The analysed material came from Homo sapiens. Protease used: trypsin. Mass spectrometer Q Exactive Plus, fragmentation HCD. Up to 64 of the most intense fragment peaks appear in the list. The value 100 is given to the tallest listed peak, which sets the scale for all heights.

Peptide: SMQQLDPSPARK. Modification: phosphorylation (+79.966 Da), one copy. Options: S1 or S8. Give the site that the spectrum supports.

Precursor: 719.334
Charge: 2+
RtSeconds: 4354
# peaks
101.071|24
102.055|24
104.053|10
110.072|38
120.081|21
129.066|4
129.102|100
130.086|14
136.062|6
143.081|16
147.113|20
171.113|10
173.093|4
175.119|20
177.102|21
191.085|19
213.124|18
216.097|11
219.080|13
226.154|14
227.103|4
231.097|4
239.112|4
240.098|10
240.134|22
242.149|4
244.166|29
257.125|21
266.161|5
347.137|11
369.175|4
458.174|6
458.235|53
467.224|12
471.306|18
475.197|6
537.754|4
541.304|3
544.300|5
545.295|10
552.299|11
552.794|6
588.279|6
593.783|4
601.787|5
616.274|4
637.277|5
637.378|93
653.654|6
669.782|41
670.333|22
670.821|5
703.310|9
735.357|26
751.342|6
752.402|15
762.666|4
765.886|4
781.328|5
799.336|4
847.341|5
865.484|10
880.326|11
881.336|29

On the basis of b2 at 219.080, b3 at 347.137 and y6 at 735.357, the site that fits is S8, not S1. Site assignment: S8 (SMQQLDPS(+79.97)PARK).

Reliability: 99%
Annotation:
129.102 → y1-18
637.378 → y6-98
735.357 → y6
101.071 → imm Q
147.113 → y1
191.085 → a2
471.306 → y4
752.402 → y7-98
130.086 → y1-17
219.080 → b2
347.137 → b3
104.053 → imm M
865.484 → y8-98
703.310 → b6
458.174 → b4-17
588.279 → b5
475.197 → b4
637.277 → b11-18^2
601.787 → y10-17^2
537.754 → y9-17^2